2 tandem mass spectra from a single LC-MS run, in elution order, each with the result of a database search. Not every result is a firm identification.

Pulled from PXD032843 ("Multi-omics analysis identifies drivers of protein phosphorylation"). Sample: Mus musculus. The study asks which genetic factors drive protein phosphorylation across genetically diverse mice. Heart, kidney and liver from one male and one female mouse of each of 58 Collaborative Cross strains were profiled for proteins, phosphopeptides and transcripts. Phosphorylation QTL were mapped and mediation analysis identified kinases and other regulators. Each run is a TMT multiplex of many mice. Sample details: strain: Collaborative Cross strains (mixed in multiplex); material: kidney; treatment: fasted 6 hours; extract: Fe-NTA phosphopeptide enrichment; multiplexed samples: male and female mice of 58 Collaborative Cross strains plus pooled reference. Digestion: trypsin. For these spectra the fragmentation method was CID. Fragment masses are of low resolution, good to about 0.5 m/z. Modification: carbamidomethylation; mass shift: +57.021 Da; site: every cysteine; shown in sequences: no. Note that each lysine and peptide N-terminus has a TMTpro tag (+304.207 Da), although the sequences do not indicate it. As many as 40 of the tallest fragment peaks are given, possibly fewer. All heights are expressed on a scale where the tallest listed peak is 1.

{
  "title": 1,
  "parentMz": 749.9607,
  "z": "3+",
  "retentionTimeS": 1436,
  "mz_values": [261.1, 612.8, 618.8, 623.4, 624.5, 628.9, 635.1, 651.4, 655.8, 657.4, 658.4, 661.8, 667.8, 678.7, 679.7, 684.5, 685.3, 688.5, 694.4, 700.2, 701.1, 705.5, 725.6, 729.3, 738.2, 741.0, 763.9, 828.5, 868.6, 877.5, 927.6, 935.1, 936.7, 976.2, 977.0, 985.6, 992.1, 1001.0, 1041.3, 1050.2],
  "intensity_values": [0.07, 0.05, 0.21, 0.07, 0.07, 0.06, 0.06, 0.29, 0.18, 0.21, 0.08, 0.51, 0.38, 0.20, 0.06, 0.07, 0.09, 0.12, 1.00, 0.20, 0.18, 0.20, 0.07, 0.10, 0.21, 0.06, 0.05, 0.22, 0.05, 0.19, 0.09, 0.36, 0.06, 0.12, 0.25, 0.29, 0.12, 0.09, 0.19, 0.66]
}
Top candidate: TLS[Phospho]TASHSSSNS[Phospho]EDTEM (25%) or TLSTAS[Phospho]HSSSNS[Phospho]EDTEM (20%) or TLST[Phospho]ASHSSSNS[Phospho]EDTEM (10%) or T[Phospho]LSTASHSSSNS[Phospho]EDTEM (10%) or something else (35%)
Labelled peaks for the leading candidate: 261.1: y2-H2O, 623.4: b10-H3PO4++, 628.9: b9++, 729.3: b11++, 763.9: b12-H3PO4++, 828.5: b13-H3PO4++, 868.6: b13-H2O++, 877.5: b13++, 935.1: b14++, 936.7: b15-H3PO4++, 985.6: b15++, 992.1: y8, 1001.0: b16-H3PO4++, 1050.2: b16++

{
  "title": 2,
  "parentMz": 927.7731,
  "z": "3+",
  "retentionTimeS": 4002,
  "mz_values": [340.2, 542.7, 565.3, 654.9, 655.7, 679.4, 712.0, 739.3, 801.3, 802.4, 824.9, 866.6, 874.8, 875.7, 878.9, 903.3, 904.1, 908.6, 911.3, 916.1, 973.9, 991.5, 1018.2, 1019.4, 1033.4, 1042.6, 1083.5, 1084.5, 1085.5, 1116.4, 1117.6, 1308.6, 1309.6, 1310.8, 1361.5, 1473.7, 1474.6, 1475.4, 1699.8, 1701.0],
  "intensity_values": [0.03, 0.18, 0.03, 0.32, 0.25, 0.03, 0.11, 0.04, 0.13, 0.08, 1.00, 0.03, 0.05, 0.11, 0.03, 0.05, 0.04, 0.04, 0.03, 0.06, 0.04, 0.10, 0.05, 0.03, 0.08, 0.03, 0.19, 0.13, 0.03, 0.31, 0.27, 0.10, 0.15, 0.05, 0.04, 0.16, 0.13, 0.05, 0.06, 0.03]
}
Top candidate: S[Phospho]PTS[Phospho]PVTPELPQPNAPTEVEAR (70%) or SPT[Phospho]S[Phospho]PVTPELPQPNAPTEVEAR (10%) or S[Phospho]PT[Phospho]SPVTPELPQPNAPTEVEAR (10%)
Organism: Mus musculus
Labelled peaks for the leading candidate: 542.7: y10++, 654.9: y12++, 739.3: b4-H3PO4, 801.3: y7, 802.4: y7 isotope, 824.9: y15++, 874.8: y16++, 1033.4: b6, 1083.5: y10, 1084.5: y10 isotope, 1116.4: b7-H2O, 1308.6: y12, 1473.7: b10, 1474.6: b10 isotope